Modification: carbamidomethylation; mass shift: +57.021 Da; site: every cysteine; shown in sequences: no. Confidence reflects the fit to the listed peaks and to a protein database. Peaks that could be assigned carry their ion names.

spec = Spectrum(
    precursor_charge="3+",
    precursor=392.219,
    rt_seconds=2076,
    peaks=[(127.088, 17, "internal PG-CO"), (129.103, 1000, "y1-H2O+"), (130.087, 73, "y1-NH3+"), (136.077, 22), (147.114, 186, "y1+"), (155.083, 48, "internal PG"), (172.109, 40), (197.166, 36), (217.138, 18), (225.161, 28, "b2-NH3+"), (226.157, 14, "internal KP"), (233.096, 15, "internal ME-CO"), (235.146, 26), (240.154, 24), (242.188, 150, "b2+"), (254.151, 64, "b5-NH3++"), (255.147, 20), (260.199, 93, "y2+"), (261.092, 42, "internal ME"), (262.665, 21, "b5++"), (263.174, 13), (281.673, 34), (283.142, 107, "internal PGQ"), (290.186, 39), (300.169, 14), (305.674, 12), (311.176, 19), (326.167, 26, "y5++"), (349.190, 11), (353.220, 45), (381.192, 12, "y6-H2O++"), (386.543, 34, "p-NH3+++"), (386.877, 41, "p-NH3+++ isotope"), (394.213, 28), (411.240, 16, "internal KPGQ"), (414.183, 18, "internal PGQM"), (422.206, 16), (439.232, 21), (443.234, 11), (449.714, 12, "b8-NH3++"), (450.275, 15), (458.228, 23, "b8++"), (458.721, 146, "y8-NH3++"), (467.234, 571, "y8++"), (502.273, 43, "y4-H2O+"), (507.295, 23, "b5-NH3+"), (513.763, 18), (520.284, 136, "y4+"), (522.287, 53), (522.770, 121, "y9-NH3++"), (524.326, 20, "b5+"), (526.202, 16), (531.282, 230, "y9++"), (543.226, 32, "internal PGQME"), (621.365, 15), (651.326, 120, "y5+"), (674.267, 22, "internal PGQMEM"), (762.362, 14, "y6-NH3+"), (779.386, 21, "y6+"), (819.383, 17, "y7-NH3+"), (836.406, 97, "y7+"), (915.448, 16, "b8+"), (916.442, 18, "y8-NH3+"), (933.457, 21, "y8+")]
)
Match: LKPGQMEMLK, 0.99
Chemical formula: C51H91N13O14S2
Observed mass: 1173.635 Da

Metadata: The biological material was derived from Homo sapiens. The protease used was trypsin. Which fragmentation method? HCD.